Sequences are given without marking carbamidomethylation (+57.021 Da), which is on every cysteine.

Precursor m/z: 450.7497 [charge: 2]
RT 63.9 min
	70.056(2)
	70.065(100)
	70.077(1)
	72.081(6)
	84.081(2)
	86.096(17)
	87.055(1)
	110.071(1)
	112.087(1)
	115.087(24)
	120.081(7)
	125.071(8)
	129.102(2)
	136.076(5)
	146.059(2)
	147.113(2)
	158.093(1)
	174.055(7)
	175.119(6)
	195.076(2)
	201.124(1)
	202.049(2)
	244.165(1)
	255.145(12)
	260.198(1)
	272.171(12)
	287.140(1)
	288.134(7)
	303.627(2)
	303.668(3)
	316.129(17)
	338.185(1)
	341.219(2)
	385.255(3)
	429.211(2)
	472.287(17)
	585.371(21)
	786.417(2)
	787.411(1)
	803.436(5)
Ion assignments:
| m/z | ion |
|---|---|
| 70.065 | immonium P |
| 86.096 | immonium L/I |
| 472.287 | y4 |
| 272.171 | y2 |
| 255.145 | y2-NH3 |
| 175.119 | y1 |
| 385.255 | y3 |
| 429.211 | b4 |
| 112.087 | immonium R-NH3 |
| 158.093 | y1-NH3 |
| 201.124 | b2 |
Candidate: SLMPSIPR (90%); else LLECLPR (5%)
Different peptides fit this precursor.
Modifications: none | Formula: C39H69N11O11S | Calculated monoisotopic mass: 899.4899 Da | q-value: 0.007 | Protein match: Serine/threonine-protein kinase ULK2 (ULK2, Q8IYT8) | Species: Homo sapiens | Observed mass: 899.485 Da | Residues whose order the peaks leave open: S1-L2, M3-P4

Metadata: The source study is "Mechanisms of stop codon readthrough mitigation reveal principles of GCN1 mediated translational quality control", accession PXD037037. Species listed for the study: Caenorhabditis elegans and Homo sapiens. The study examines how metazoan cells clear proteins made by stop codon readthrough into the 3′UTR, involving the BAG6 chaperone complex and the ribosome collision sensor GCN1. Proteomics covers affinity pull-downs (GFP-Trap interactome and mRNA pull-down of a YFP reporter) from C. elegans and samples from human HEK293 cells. The protein sample was treated with trypsin for digestion. These are HCD spectra acquired on Q Exactive HF.